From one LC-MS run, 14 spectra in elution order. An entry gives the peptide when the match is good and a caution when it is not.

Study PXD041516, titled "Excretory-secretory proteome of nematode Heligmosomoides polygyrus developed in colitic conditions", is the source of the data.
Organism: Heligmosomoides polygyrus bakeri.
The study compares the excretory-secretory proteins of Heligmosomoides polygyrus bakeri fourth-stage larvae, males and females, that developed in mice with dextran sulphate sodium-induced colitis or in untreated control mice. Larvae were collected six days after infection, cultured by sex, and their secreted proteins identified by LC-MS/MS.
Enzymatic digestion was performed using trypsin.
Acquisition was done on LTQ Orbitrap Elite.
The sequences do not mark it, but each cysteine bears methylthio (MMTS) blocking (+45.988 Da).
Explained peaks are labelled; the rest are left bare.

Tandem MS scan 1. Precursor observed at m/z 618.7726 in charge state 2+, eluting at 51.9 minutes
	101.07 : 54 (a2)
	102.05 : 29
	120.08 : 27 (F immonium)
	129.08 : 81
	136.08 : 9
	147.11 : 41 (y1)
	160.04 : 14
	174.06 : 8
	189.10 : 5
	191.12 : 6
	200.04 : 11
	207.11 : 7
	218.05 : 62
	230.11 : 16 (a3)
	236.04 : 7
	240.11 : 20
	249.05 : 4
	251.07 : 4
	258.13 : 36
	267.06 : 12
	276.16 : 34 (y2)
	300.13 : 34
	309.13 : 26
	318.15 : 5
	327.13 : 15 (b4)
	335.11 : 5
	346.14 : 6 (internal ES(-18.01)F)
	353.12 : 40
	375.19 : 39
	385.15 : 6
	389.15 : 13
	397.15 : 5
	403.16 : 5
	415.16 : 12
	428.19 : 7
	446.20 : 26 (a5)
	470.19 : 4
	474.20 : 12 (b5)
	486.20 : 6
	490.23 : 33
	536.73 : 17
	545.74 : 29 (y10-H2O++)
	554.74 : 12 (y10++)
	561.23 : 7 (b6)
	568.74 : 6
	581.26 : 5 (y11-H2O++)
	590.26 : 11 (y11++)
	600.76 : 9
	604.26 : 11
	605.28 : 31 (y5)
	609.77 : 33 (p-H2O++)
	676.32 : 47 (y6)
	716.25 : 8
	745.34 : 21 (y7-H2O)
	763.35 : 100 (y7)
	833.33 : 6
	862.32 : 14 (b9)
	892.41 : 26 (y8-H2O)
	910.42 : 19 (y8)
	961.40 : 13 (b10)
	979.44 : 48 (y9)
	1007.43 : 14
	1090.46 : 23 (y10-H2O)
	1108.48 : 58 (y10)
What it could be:
- GAES(-18.01)FSADDVEK [high]
Order taken from the database: none

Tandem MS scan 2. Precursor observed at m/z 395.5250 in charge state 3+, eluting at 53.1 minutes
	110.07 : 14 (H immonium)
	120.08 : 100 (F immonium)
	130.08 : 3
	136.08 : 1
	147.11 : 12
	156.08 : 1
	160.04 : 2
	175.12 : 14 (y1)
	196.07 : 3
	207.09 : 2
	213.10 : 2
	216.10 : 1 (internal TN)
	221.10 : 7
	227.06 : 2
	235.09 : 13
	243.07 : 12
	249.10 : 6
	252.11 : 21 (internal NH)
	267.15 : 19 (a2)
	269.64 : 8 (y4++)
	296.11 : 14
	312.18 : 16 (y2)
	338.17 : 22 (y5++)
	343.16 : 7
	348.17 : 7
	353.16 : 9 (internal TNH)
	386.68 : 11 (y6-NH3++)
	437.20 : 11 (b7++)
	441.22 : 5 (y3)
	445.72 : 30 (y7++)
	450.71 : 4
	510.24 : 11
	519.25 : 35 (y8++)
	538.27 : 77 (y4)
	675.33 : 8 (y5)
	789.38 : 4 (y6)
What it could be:
- FFTNHPEHR [very high]
Order taken from the database: none

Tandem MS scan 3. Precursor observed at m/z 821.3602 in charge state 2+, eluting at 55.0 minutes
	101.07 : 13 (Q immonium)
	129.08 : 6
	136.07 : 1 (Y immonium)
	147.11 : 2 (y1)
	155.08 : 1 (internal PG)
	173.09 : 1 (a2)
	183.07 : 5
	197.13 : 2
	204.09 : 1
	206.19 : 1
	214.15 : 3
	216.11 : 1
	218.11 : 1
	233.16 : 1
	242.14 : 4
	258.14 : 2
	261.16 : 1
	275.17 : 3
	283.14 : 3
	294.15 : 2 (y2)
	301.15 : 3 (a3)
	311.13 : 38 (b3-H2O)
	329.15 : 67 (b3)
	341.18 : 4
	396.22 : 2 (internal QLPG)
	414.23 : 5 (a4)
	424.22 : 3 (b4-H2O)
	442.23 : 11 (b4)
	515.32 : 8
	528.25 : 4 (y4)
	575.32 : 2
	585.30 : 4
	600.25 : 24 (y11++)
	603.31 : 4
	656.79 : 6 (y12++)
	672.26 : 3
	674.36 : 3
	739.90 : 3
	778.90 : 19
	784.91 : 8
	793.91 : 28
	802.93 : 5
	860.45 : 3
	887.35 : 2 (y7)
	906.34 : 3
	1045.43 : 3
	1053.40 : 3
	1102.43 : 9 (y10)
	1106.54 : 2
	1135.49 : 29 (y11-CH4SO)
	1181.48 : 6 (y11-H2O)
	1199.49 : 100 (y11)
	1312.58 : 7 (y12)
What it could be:
- EAQLPGGTDEDAYM(+15.99)K with an M+1 precursor [very high]
Order taken from the database: E1-Q3, G6-T8, D9-D11, A12-Y13

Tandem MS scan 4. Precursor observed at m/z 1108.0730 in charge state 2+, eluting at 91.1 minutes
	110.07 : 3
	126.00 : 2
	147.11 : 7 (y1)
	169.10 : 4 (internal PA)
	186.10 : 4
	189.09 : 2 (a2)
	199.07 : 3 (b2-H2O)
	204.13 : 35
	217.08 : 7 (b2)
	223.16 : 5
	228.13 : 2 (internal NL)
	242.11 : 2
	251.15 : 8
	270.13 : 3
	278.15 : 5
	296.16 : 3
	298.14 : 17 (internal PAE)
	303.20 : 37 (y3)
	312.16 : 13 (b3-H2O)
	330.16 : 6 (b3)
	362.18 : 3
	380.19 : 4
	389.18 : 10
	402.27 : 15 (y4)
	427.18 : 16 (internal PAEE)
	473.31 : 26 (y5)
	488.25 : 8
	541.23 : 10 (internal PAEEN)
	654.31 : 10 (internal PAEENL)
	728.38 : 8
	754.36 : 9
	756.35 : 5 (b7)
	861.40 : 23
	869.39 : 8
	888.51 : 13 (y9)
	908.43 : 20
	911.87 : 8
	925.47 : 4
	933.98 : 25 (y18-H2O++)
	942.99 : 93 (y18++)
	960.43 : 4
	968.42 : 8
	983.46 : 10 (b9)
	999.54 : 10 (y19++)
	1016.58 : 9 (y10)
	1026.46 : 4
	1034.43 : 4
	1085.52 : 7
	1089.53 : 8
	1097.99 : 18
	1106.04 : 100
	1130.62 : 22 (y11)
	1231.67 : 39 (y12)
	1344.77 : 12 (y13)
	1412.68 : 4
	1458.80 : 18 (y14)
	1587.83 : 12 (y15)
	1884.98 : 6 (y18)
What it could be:
- DTLPAEENLTNQNTSIAVVGK with an M+1 precursor [very high]
Order taken from the database: D1-T2, P4-E6, N13-I16, V19-G20

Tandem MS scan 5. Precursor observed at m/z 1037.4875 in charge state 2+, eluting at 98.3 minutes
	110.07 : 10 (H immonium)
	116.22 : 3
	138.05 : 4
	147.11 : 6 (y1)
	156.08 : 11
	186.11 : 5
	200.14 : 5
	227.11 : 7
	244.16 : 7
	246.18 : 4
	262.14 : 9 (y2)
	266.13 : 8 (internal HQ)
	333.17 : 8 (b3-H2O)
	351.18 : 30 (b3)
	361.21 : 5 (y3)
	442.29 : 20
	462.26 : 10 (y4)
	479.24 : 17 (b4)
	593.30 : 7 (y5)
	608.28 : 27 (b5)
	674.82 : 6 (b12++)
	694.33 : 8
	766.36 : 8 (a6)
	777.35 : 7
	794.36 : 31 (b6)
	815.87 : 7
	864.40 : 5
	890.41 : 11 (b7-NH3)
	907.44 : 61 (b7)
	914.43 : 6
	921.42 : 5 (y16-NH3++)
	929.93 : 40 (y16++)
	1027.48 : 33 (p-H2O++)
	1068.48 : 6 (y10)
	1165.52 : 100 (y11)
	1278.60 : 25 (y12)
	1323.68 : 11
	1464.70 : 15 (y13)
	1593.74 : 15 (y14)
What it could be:
- NVHQEWLPGSEAMMTVDK with an M+2 precursor [very high]
Order taken from the database: N1-V2, G9-A12

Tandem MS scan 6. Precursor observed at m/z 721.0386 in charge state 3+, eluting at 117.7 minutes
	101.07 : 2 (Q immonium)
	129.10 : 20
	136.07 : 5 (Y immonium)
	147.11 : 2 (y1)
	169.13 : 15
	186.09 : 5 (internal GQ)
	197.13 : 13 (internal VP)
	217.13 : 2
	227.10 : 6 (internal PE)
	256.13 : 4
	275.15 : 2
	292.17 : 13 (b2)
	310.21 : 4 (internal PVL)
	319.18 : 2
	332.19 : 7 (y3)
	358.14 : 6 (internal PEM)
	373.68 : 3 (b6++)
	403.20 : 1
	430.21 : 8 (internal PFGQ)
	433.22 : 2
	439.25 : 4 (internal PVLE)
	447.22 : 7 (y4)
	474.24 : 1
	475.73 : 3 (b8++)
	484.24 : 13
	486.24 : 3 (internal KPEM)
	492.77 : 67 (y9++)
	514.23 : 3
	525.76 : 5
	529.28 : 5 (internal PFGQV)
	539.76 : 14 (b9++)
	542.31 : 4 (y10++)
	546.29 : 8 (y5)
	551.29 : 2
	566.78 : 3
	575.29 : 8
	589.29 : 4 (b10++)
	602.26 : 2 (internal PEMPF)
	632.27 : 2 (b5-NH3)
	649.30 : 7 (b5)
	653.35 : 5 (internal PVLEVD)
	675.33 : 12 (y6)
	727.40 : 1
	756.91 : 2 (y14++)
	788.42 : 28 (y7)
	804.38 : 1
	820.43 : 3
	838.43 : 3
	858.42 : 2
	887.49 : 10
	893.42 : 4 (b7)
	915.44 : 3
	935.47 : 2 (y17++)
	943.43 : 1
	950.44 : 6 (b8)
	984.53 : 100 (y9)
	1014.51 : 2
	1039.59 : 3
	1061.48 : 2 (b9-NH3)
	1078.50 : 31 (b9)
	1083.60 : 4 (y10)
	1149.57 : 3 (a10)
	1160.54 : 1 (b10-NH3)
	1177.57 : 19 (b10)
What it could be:
- YKPEMPFGQVPVLEVDGQK [moderate]

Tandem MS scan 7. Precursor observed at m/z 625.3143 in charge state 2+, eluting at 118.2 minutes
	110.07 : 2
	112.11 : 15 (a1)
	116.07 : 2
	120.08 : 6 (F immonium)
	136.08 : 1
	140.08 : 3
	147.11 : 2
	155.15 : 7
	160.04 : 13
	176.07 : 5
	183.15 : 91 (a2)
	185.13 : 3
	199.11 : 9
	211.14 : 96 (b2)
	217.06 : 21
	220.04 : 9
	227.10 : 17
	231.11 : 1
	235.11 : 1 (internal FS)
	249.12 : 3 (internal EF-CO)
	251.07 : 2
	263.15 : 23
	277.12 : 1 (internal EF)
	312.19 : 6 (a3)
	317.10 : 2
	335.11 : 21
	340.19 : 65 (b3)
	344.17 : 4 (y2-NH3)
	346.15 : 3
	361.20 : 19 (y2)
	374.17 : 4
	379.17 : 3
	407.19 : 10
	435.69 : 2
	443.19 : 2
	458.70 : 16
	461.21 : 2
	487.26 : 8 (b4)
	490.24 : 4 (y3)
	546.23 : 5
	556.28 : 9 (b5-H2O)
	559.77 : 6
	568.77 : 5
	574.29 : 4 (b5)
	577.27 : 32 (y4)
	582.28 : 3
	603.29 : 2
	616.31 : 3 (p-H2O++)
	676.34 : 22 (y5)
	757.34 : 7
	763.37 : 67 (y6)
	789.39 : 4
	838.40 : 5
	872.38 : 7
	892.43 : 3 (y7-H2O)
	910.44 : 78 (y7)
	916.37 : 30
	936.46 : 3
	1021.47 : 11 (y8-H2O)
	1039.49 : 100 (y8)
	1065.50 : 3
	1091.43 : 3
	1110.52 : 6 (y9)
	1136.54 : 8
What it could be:
- (+26.02)-LAEFSVSEWR [moderate]

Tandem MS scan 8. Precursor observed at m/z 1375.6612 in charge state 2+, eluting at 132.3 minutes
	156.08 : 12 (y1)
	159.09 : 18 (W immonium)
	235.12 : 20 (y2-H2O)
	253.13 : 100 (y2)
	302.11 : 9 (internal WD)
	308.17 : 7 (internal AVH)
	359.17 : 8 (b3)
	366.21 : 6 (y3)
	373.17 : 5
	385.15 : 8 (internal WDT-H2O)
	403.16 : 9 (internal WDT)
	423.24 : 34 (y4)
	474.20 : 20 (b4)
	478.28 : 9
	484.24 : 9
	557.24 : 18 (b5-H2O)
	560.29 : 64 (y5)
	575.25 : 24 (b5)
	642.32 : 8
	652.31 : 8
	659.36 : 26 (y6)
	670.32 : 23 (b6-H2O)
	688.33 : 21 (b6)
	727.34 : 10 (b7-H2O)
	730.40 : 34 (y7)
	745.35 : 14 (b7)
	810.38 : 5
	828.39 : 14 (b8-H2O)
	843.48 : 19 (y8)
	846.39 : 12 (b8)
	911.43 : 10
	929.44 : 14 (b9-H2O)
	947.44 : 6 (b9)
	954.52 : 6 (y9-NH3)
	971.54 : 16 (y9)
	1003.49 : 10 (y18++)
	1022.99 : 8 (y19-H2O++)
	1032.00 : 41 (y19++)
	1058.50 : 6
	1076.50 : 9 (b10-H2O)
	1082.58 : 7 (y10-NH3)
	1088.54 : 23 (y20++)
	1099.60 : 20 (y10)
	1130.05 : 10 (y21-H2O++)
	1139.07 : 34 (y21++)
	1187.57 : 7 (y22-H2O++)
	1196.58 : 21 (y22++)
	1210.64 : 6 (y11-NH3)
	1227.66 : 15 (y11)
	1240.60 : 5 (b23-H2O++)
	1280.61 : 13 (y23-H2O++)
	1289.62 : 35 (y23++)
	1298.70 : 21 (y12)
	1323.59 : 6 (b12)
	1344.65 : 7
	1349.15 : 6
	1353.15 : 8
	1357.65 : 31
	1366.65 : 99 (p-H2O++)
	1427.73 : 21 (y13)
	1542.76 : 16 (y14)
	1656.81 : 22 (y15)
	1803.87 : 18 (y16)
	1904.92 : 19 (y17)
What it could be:
- TAWDTLGTTFNDEAQQQLAVHGLPH [very high]
Order taken from the database: T1-A2

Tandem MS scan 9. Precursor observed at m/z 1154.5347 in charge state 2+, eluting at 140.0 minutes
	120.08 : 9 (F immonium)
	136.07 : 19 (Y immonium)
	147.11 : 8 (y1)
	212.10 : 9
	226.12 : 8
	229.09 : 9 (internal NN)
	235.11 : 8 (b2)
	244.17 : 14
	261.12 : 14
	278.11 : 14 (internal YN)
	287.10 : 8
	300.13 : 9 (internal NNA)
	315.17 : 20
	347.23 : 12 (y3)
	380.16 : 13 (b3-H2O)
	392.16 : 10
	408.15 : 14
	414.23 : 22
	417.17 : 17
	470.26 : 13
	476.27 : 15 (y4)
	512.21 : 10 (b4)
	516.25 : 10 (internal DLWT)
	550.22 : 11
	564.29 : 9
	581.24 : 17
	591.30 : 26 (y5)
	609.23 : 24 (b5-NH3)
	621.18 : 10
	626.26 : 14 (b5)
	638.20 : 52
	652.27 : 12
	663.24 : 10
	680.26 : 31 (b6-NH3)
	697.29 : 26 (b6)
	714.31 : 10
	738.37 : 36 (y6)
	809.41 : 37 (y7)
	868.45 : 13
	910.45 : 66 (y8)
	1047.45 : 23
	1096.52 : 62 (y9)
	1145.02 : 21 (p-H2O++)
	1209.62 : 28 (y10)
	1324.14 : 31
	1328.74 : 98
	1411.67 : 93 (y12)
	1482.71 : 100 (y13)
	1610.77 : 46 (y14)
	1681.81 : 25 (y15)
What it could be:
- FSYNNAQASDLWTAFDETVK with an M+1 precursor [very high]
Order taken from the database: F1-S2, Y3-N4, S9-D10, T18-V19

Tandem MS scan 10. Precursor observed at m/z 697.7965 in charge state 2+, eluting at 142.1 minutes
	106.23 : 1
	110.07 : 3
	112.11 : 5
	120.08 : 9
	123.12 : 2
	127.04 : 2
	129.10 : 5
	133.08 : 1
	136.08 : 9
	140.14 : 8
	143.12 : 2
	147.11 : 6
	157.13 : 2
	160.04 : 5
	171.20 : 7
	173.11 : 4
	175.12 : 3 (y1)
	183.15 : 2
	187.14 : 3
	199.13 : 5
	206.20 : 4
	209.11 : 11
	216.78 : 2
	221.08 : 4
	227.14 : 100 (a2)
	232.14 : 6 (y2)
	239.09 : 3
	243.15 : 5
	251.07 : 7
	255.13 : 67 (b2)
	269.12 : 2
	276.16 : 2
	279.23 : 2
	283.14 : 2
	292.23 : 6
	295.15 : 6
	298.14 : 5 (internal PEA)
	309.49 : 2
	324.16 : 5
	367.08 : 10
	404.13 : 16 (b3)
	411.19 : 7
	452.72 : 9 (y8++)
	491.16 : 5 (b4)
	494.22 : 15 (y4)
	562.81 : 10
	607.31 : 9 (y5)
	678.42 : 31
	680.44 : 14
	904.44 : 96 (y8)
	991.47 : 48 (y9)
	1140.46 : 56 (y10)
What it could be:
- (+26.02)-DLCSPEAICIGR [moderate]

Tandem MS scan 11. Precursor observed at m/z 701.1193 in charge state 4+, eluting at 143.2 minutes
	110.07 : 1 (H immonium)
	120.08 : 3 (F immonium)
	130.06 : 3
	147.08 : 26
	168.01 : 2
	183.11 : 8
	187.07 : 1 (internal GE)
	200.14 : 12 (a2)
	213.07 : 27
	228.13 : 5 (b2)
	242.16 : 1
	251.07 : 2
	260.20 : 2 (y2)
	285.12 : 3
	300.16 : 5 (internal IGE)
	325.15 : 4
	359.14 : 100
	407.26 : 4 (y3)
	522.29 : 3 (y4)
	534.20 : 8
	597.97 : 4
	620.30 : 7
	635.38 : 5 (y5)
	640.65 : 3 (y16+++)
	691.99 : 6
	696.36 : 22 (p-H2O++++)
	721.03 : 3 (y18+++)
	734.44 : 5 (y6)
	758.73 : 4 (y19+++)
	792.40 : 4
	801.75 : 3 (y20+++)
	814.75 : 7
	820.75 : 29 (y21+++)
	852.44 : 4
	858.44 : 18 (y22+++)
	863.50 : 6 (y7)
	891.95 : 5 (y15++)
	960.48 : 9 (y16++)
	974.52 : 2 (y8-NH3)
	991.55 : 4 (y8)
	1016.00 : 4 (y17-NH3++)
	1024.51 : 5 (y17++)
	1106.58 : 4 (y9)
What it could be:
- QVIGEILQHADKFNTDQEVLDFLK with an M+1 precursor [very high]
Order taken from the database: Q1-V2, A10-T15, L23-K24

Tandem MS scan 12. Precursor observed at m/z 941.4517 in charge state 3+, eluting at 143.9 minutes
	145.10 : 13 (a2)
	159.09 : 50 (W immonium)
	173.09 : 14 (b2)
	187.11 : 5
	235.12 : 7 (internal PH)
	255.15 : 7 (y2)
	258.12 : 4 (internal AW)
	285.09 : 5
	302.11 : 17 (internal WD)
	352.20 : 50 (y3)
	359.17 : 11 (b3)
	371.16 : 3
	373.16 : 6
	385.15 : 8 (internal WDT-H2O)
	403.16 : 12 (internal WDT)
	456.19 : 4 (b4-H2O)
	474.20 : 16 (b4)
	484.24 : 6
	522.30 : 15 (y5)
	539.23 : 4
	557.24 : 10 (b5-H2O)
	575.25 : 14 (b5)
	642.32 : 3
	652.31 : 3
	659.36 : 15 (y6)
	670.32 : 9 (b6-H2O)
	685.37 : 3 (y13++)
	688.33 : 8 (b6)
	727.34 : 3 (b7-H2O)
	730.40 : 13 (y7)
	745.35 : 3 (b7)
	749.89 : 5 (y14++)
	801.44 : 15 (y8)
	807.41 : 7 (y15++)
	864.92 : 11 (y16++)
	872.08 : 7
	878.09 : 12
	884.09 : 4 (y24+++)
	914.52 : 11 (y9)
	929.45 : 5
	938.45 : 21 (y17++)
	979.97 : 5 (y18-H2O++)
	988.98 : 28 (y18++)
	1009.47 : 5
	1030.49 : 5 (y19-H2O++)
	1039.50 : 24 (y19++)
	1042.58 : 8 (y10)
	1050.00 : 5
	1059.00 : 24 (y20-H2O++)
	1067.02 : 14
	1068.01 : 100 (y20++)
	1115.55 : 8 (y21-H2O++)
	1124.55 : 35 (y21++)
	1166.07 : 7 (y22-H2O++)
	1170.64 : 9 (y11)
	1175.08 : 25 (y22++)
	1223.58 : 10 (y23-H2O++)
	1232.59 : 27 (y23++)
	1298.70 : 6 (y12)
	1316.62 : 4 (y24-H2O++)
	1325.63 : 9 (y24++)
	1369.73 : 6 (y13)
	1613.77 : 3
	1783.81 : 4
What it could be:
- TAWDTLGTTFN(+0.98)DEAQQQLAAHGLPHV [very high]
Order taken from the database: T1-A2, G22-L23, H25-V26

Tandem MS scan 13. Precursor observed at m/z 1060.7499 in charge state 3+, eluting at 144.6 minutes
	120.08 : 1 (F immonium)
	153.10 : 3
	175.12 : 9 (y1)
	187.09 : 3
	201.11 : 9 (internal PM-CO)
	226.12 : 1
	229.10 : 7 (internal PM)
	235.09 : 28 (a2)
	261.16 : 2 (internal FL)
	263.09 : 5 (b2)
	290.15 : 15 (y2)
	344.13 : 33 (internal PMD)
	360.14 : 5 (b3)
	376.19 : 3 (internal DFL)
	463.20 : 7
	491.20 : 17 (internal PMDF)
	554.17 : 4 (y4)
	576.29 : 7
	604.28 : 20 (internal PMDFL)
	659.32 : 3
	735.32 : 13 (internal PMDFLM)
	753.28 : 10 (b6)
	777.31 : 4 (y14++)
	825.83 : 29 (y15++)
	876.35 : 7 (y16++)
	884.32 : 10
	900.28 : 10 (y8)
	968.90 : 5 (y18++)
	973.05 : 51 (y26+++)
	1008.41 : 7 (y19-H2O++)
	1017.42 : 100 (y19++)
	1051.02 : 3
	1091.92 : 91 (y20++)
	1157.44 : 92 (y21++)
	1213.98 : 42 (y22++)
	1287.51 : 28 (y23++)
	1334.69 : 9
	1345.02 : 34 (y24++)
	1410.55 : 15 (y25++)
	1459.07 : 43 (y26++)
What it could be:
- CIPMDFLMCPANTPPSTRPDGSSDCDDR with an M+1 precursor [very high]
Order taken from the database: C1-I2, A11-N12, P15-D20, G21-D24, C25-D26

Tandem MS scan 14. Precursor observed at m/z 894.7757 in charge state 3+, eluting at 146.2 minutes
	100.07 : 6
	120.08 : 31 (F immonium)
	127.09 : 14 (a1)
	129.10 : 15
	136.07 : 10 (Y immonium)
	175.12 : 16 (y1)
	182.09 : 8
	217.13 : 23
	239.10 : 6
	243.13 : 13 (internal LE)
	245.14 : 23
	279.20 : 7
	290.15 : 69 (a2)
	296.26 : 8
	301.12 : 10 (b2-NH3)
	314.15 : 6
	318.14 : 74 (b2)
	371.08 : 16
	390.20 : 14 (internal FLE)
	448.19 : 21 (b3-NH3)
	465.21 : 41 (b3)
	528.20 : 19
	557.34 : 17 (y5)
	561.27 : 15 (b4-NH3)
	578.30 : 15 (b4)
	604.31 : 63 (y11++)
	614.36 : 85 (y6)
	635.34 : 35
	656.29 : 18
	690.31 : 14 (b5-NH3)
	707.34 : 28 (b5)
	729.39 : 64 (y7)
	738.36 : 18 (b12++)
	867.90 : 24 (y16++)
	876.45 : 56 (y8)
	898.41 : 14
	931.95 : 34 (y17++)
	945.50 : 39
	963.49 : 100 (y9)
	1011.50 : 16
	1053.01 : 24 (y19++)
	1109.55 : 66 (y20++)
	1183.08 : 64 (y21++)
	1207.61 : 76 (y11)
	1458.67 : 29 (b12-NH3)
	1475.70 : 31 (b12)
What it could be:
- (+26.02)-QYFLEIKPDAEDPFSFDGPSVVR [very low]